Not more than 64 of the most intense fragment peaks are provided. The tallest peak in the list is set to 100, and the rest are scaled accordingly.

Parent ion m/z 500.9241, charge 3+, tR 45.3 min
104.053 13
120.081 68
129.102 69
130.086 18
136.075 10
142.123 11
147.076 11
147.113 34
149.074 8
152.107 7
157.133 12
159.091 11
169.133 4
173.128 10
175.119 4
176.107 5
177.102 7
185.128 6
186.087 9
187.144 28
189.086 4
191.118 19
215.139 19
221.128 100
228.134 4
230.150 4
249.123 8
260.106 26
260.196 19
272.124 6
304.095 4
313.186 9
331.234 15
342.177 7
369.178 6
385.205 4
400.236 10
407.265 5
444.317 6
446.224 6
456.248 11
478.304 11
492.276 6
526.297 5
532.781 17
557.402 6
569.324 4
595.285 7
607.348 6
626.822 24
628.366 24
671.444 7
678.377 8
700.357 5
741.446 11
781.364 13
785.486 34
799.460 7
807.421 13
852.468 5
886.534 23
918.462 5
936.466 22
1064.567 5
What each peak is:
ion	m/z
y1	147.113
y2	260.196
y3	407.265
y4	478.304
y5	607.348
y6	678.377
y7	807.421
y8	936.466
y9	1064.567
y9++	532.781
y11++	626.822
y12++	700.357
b2	249.123
y1-H2O	129.102
y1-NH3	130.086
y8-H2O	918.462
a2	221.128
int(ST)	189.086
int(TK)	230.150
int(AEA)	272.124
int(STKE)	446.224
imm F	120.081
Potential peptides:
* TFSTKEEAEAFLK - 99%
Modifications: none; Formula: C68H105N15O23; Monoisotopic mass: 1499.7508 Da; Measured neutral mass: 1499.750 Da; Order not fixed by the main ion series: S3-T4

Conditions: Organism: Maribacter sp. MAR_2009_72. Recorded for this sample: strain: MAR_2009_72 (DSM 29384); material: cells; medium: HaHa_100V with 0.3 g/L casamino acids; treatment: galactose; dose: 2 g/L; time: harvest at OD600 0.25. Proteolysis: trypsin. For these measurements the instrument was Q Exactive HF and fragmentation was done by HCD.